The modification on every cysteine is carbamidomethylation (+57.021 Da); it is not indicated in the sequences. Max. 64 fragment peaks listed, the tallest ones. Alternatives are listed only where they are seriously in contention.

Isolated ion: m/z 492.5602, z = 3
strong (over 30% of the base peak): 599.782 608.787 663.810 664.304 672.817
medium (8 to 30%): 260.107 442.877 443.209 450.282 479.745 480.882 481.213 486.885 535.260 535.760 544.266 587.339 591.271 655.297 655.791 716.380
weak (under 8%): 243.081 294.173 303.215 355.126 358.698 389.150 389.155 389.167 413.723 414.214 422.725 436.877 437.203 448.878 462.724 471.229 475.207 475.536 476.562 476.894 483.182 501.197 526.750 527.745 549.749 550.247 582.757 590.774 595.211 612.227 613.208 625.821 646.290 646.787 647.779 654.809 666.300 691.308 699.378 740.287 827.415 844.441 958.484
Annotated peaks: b2-NH3 (243.081), b2 (260.107), y4++ (294.173), y2 (303.215), y5++ (358.698), b3 (389.150), y6-H2O++ (413.723), y6-NH3++ (414.214), y6++ (422.725), y10+++ (448.878), y3 (450.282), y7-NH3++ (471.229), y7++ (479.745), precursor-NH3+++ (486.885), internal QEEN (501.197), y8-H2O++ (535.260), y8++ (544.266), y4 (587.339), y9-H2O++ (599.782), y9++ (608.787), y10-H2O++ (663.810), y10-NH3++ (664.304), y10++ (672.817), y5 (716.380), y6-NH3 (827.415), y6 (844.441), y7 (958.484)
Ranked matches:
  MQEENQEHFKR, probability 99%
Modified residues: none
Elemental formula: C61H94N20O21S
Calculated mass: 1474.6623 Da
Error: -2.4 ppm
Share of listed intensity explained: 70%
Backbone bonds with an ion: 9 of 10
Neutral mass: 1474.659 Da

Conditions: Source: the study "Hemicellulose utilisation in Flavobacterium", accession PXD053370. organism=Flavobacterium sp. F52. Conditions of this sample: strain: DSM2064 (UW101); material: whole cells; medium: minimal A medium with xyloglucan. The protease here was trypsin. The instrument was Orbitrap Fusion.